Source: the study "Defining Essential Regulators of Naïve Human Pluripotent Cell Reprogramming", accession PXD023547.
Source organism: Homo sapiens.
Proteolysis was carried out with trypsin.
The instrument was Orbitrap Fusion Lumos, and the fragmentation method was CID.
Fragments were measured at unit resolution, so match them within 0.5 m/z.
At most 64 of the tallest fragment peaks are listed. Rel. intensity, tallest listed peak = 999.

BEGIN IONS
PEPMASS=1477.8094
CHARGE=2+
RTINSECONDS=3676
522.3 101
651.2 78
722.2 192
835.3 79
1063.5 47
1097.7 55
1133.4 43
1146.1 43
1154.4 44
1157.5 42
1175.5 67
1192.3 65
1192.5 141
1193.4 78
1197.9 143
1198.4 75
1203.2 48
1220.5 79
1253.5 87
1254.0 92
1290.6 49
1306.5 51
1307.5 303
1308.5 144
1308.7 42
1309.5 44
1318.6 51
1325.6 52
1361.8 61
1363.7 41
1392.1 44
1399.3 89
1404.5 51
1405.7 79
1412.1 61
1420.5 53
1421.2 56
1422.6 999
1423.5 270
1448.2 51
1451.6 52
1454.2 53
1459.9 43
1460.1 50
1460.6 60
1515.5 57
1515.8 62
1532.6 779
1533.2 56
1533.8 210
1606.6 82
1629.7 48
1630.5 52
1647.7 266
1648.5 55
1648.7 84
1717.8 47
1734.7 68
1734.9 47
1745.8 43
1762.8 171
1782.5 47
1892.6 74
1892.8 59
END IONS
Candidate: NGFIQSLK[+304.2071]DDPSQSANLLAEAK[+304.2071] (prob. 99%)
Elemental formula: C117[13C]14H214N30[15N]4O42; Monoisotopic mass: 2953.6006 Da; Error: +1.2 ppm; Share of listed intensity explained: 71%; Precursor neutral mass: 2953.604 Da
Annotated peaks: y2 at 522.3 | y3 at 651.2 | y4 at 722.2 | y5 at 835.3 | y8 at 1133.4 | y16^2 at 1154.4 | b8-17 at 1175.5 | b8 at 1192.5 | b8 M+1 at 1193.4 | y17^2 at 1197.9 | y9 at 1220.5 | y18-18^2 or y18-17^2 at 1253.5 | b9-17 at 1290.6 | b9 at 1307.5 | b9 M+1 at 1308.5 | y19^2 at 1318.6 | y20^2 at 1392.1 | b10-18 at 1404.5 | b10-17 at 1405.7 | b10 at 1422.6 | b10 M+1 at 1423.5 | y12 at 1532.6 | b12 at 1606.6 | y13-18 at 1629.7 | y13-18 M+1 at 1630.5 | y13 at 1647.7 | y13 M+1 at 1648.5 | b13-17 at 1717.8 | b13 at 1734.7 | y14-17 at 1745.8 | y14 at 1762.8 | b15 at 1892.8